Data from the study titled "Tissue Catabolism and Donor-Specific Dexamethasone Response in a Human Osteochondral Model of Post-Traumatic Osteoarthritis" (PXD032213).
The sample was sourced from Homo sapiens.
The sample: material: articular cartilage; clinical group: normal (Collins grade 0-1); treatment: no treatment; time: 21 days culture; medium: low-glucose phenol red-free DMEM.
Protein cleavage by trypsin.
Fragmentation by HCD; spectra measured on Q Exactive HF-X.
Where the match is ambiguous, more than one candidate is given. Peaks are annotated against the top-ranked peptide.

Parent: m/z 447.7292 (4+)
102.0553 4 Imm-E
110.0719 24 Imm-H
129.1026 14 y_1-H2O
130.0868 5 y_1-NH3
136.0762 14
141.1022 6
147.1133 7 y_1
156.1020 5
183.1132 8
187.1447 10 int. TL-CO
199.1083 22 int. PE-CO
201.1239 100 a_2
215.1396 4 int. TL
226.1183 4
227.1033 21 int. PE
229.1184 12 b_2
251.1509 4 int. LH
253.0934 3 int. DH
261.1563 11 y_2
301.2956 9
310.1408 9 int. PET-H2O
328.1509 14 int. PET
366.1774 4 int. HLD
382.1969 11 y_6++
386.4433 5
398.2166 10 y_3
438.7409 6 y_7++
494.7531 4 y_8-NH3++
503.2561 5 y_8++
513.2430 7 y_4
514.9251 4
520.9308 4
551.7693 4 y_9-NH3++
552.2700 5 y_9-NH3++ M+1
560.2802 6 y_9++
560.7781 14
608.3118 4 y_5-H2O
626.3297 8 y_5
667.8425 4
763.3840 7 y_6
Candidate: DLPETLNELHLDHNK (prob. 99%)
Mods: none
Calculated mass: 1786.8850 Da
Share of listed intensity explained: 82%
From protein: Biglycan (BGN, P21810)
Location: 226-240
Measured neutral mass: 1786.888 Da
Order taken from the database: D1-L2, P3-L6